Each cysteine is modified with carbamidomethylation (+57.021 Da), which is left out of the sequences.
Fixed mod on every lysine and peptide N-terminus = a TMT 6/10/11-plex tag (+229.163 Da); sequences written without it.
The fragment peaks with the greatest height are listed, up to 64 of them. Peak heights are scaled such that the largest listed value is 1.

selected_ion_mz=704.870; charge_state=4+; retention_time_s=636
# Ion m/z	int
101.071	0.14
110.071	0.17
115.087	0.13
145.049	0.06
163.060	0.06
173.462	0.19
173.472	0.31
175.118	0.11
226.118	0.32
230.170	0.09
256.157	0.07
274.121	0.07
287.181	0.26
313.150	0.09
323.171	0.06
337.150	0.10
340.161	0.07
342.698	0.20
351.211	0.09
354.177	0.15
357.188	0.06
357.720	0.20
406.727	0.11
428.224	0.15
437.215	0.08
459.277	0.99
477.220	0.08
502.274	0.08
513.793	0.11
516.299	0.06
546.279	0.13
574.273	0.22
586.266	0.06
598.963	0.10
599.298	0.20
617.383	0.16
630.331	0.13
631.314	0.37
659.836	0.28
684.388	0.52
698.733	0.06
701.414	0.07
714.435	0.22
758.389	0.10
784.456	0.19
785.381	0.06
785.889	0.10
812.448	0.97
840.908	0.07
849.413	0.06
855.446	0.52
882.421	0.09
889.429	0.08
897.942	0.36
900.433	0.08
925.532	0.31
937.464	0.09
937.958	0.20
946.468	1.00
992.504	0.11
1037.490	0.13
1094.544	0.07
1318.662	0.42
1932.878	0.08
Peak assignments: 946.468: y17²⁺ | 459.277: b2 | 812.448: b5 | 855.446: y8 | 684.388: b4 | 1318.662: y12 | 631.314: y17³⁺ | 897.942: y16²⁺ | 226.118: internal QP | 925.532: b6 | 659.836: y12²⁺ | 574.273: internal PPQNH | 937.958: y17-NH3²⁺ | 599.298: y16³⁺ isotope | 784.456: a5 | 110.071: H immonium | 428.224: y8²⁺ | 354.177: internal QPQ | 101.071: Q immonium | 630.331: y6 | 992.504: y9 | 175.118: y1 | 598.963: y16³⁺ | 758.389: y7 | 785.889: y14²⁺ isotope | 937.464: y17-H2O²⁺ | 230.170: whole tag | 889.429: y16-NH3²⁺ | 502.274: y5 | 477.220: internal PQNH | 437.215: internal PPQN | 840.908: y15-NH3²⁺ | 340.161: internal PQN | 785.381: y14²⁺ | 323.171: internal PPQ | 849.413: y15²⁺ | 357.188: y3-NH3
Best match: TQPQQIPPQNHPQTHPQQAGQAR (high, 99%)
PTMs: only the fixed ones | Chemical formula: C117[13C]4H191N40[15N]O37 | Theoretical neutral mass: 2815.4429 Da | Matched intensity: 73% | Backbone bonds with an ion: 14 of 22 | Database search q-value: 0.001 | Order not shown by the fragments: T1-Q2, P3-Q4, N10-H11, P12-T14, A19-A22

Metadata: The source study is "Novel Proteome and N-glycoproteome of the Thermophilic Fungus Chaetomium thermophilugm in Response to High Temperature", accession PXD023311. The sample material stems from Thermochaetoides thermophila. The sample was digested using trypsin. Acquired on Q Exactive Plus with HCD.